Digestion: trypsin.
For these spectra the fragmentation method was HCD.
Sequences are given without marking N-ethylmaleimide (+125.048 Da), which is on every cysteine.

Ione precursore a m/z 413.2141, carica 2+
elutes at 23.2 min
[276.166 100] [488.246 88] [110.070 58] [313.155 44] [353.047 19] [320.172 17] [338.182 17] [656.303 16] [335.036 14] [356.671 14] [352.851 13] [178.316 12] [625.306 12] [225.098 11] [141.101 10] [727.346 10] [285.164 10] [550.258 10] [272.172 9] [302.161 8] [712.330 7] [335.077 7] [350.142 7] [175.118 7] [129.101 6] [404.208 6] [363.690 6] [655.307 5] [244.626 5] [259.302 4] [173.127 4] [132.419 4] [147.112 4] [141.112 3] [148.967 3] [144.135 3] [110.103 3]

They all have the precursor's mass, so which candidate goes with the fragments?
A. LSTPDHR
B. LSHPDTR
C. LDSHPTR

LSHPDTR, candidate B. The matched b and y ions number 5 for A, 10 for B and 5 for C.

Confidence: 0.95
Interpreted peaks:
110.070 → imm H
173.127 → a2
175.118 → y1
225.098 → internal-SH
244.626 → y4++
276.166 → y2
313.155 → y5++
320.172 → b3-H2O
338.182 → b3
350.142 → internal-HPD
356.671 → y6++
404.208 → parent-H2O++
488.246 → y4
550.258 → b5
625.306 → y5
712.330 → y6